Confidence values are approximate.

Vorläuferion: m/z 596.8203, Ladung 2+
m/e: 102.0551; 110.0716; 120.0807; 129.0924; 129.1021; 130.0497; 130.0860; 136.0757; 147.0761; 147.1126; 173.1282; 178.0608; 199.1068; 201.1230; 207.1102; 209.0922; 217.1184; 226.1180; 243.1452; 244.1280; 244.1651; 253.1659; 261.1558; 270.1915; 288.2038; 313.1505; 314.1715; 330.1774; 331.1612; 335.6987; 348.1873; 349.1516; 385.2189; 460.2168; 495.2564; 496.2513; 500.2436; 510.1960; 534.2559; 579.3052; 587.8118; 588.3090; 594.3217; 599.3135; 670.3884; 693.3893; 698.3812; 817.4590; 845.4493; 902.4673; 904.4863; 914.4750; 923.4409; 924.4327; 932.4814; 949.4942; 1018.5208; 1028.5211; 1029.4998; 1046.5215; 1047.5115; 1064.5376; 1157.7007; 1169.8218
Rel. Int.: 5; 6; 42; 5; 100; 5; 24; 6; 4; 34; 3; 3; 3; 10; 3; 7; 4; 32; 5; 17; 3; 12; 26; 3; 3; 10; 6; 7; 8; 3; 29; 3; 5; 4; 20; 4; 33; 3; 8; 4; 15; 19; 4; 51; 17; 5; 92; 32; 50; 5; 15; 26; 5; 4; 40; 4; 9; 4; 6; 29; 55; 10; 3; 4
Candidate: IRDDVVFSNK, 0.99
Mods: none; Chemical formula: C52H85N15O17; Precursor error: +1.1 ppm; Intensity explained: 77%; Bonds covered: 8 of 9; Protein's organism: Blautia producta; Observed mass: 1191.626 Da; Stretches of unproven order: I1-R2
Fragment assignments: 120.0807 (imm. F); 129.1021 (y1-H2O); 130.0860 (y1-NH3); 147.1126 (y1); 243.1452 (y2-H2O); 244.1280 (y2-NH3); 253.1659 (b2-NH3); 261.1558 (y2); 270.1915 (b2); 314.1715 (DVV internal); 330.1774 (y3-H2O); 331.1612 (y3-NH3); 348.1873 (y3); 349.1516 (FSN internal); 385.2189 (b3); 495.2564 (y4); 500.2436 (b4); 587.8118 (p-H2O++); 588.3090 (p-NH3++); 594.3217 (y5); 599.3135 (b5); 670.3884 (a6); 693.3893 (y6); 698.3812 (b6); 817.4590 (a7); 845.4493 (b7); 904.4863 (a8); 914.4750 (b8-H2O); 923.4409 (y8); 932.4814 (b8); 1028.5211 (b9-H2O); 1029.4998 (b9-NH3); 1046.5215 (b9)

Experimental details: Species of origin: Blautia producta ATCC 27340 = DSM 2950. These conditions combined YCFA or BHI medium, different pH values and supplements (yeast extract, short-chain fatty acids or LPS). Full proteomes and low-molecular-weight fractions (after acidic or basic depletion of large proteins) were analysed by bottom-up proteomics, and two conditions were also analysed by top-down proteomics. Recorded for this sample: strain: DSM 2950; genome: CP039126; material: cells; time: exponential phase; medium: YCFA; extract: low-molecular-weight fraction, basic depletion (ACN/TEAB). Protease used: trypsin. Fragmentation was done with HCD.